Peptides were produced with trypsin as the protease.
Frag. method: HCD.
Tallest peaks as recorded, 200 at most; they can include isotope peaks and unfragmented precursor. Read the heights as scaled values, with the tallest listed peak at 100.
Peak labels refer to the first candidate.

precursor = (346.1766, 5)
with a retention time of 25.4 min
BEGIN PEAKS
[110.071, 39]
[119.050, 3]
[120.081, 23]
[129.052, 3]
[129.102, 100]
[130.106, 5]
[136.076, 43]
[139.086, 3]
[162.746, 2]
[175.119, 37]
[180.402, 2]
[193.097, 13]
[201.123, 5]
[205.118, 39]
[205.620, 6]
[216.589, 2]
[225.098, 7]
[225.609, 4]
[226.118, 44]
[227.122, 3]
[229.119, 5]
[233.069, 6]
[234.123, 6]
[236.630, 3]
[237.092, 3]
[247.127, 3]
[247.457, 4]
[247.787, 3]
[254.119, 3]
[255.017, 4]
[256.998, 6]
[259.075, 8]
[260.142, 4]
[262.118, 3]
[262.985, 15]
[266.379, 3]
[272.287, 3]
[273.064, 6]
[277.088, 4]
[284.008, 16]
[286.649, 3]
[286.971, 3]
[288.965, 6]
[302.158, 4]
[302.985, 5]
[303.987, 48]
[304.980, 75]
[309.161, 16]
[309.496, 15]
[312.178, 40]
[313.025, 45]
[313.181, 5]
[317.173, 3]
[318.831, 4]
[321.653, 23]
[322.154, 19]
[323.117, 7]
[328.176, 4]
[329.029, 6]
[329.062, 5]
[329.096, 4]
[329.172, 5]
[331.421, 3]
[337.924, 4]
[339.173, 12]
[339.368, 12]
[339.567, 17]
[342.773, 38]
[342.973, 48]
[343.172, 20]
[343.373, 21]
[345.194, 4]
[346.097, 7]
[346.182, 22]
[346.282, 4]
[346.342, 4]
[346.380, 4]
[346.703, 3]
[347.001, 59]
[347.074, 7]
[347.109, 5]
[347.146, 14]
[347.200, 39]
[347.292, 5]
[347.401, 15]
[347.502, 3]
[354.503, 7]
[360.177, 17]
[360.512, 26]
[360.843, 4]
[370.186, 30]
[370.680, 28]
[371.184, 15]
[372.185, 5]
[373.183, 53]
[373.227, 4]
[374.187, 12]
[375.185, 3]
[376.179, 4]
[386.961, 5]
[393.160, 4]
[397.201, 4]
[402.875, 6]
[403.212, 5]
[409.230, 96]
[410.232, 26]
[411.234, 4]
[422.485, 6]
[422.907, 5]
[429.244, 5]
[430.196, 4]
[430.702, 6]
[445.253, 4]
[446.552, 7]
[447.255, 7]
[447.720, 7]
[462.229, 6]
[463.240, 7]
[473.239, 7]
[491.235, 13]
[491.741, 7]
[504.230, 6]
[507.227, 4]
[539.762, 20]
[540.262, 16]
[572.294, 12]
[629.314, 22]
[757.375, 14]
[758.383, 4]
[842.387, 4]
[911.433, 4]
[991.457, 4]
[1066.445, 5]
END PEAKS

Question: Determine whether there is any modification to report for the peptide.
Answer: Nope.

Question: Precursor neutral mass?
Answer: In daltons, 1725.847, from (m/z − 1.00728) × 5.

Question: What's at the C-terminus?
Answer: It is arginine (R).

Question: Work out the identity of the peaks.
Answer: y1+ +R at 175.119, y2+ +H at 312.178, y3+ +P at 409.230, y3++ at 205.118, y4+ +Y at 572.294, y4++ at 286.649, y5+ +G at 629.314, y6+ +Q at 757.375, y7++ +H at 447.720, y8++ +S at 491.235, y9++ +P at 539.762, y9+++ at 360.177, y10+++ +K at 402.875, y11+++ +M at 446.552, y6-NH3++ at 370.680, b2-NH3+ at 226.118, b3-NH3+ at 373.183, b4-NH3+ at 504.230, prec-NH3^5 at 342.773, int. SH at 225.098, int. NF-CO at 234.123, int. MK at 260.142, int. NF at 262.118, int. NFM at 393.160, int. PSHQG at 507.227, imm(H) at 110.071, imm(F) at 120.081, imm(Y) at 136.076, y3++ isotope at 205.620, b2-NH3+ isotope at 227.122, y2+ isotope at 313.181, prec-NH3^5 isotope at 342.973, prec-NH3^5 2nd isotope at 343.172, prec-NH3^5 3rd isotope at 343.373, y6-NH3++ isotope at 371.184, b3-NH3+ isotope at 374.187, y10+++ isotope at 403.212, y3+ isotope at 410.232, y3+ 2nd isotope at 411.234, y8++ isotope at 491.741, y9++ isotope at 540.262, y6+ isotope at 758.383

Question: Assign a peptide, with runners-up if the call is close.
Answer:
* KNFMKPSHQGYPHR: 0.99

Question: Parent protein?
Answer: S-adenosylmethionine decarboxylase proenzyme (AMD1, P17707), residues 115 to 128.

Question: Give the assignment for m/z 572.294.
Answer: Ion: y4+. m/z: 572.294. Corresponds to the last 4 residues (YPHR), charge 1+.